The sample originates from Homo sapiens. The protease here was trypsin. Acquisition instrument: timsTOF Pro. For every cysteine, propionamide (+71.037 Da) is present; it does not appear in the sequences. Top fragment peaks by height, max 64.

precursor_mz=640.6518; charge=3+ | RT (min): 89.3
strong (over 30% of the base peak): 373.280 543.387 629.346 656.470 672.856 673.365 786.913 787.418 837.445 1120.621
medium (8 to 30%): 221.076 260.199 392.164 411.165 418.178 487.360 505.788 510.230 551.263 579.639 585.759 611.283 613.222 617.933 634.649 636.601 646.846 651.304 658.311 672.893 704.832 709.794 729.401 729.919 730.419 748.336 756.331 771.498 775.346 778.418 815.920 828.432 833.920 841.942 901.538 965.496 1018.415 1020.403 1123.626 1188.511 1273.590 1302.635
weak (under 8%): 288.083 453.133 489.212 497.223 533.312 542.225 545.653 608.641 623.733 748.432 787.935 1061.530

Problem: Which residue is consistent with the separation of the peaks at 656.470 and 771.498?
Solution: The interval measures 115.028 and matches aspartate (D), residue mass 115.027.

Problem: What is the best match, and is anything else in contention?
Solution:
1) DMTDISHGYEDLGLLLK (confidence 0.99)

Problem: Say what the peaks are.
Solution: 837.445 is y(15)^2, 629.346 is y(11)^2, 1120.621 is y(10), 656.470 is y(6), 787.418 is y(14)^2 M+1, 786.913 is y(14)^2, 543.387 is y(5), 373.280 is y(3), 672.856 is y(12)^2, 771.498 is y(7), 828.432 is y(15)-H2O^2, 634.649 is p-H2O^3, 260.199 is y(2), 729.401 is y(13)^2, 1020.403 is b(9), 623.733 is b(11)-H2O^2

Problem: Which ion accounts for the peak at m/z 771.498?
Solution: Ion: y(7). m/z: 771.498. Corresponds to the last 7 residues (DLGLLLK), charge 1+.

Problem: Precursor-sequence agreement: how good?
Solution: Theoretical m/z 640.6522; mass error -0.6 ppm.

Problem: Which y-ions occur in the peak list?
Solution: y2, y3, y5, y6, y7, y10, y11, y12, y13, y14 and y15.